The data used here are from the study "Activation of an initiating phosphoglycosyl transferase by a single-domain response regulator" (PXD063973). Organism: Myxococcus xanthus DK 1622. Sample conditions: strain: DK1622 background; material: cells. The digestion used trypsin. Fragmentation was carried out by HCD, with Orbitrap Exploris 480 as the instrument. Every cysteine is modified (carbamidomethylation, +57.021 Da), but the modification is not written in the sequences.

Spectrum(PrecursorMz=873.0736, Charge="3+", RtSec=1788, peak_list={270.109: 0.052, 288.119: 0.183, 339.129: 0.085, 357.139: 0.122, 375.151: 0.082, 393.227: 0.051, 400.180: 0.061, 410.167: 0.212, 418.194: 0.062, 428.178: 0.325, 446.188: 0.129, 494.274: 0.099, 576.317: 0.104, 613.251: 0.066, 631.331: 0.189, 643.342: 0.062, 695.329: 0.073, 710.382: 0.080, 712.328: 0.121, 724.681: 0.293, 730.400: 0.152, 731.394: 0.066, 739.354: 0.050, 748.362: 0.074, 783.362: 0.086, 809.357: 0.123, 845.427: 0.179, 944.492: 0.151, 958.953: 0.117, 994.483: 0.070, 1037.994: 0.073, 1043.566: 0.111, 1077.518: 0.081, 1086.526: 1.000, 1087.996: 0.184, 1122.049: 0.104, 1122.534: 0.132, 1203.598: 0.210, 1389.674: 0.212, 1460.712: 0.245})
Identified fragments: 393.227 y3 +FAR, 494.274 y4 +T, 631.331 y5 +H, 730.400 y6 +V, 845.427 y7 +D, 944.492 y8 +V, 1043.566 y9 +V, 1203.598 y10 +C, 1389.674 y11 +W, 1460.712 y12 +A, 958.953 y17++, 994.483 y18++ +A, 1037.994 y19++ +S, 1086.526 y20++ +P, 1122.049 y21++ +A, 375.151 b4, 446.188 b5 +A, 1077.518 y20-H2O++, 357.139 b4-H2O, 428.178 b5-H2O, 418.194 a5, 270.109 SEA-H2O internal, 288.119 SEA internal, 400.180 DANV internal
Suggested sequence: GTSEAPSAGDANVAWCVVDVHTFAR, 98%
Mods: only the fixed ones; Elemental formula: C112H169N33O38S; Theoretical neutral mass: 2616.2027 Da; Mass error: -1.4 ppm; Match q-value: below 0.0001; Protein match: Polyketide synthase type I (MXAN_4526, Q1D3S9); Position in protein: 1689-1713; Organism: Myxococcus xanthus; Neutral mass: 2616.199 Da; Residues the ladder does not order: G1-E4, G9-V13, F23-R25